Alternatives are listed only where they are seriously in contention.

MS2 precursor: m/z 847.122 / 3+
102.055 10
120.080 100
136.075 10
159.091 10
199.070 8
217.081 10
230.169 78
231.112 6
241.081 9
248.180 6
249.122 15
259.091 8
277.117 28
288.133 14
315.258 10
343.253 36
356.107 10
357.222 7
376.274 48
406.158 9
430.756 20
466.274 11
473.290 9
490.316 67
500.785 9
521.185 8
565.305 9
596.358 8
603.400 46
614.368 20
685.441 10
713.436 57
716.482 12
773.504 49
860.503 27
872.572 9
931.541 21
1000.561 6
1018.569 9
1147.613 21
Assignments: 376.27 -> y1, 490.32 -> y2, 603.40 -> y3, 716.48 -> y4, 773.50 -> y5, 872.57 -> y6, 343.25 -> b1, 614.37 -> b4, 713.44 -> b5, 860.50 -> b6, 931.54 -> b7, 1018.57 -> b8, 1147.61 -> b9, 473.29 -> y2-NH3, 596.36 -> b4-H2O, 1000.56 -> b8-H2O, 315.26 -> a1, 685.44 -> a5, 199.07 -> int. SE-H2O, 217.08 -> int. SE, 241.08 -> int. EE-H2O, 249.12 -> int. EF-CO, 259.09 -> int. EE, 277.12 -> int. EF, 406.16 -> int. EFE, 521.19 -> int. FEED, 102.06 -> immonium E, 120.08 -> immonium F, 230.17 -> cleaved tag
Peptide: [TMT6plex]-LPSSVFASEFEEDVGLLNK[TMT6plex]
Confidence: secure
Modified residues: a TMT 6/10/11-plex tag on the N-terminus and a TMT 6/10/11-plex tag on K19 | Theoretical neutral mass: 2538.3623 Da | Explained intensity: 87% | Bond coverage: 13 of 18 | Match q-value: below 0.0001

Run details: The sample originates from Mus musculus. Conditions of this sample: material: CD4+ T cell blasts; extract: streptavidin affinity purification; mixed: p110δ-AviTag vs control pull-down, unstimulated vs TCR-stimulated. enzyme=trypsin. Run on Q Exactive Plus, fragmented with HCD.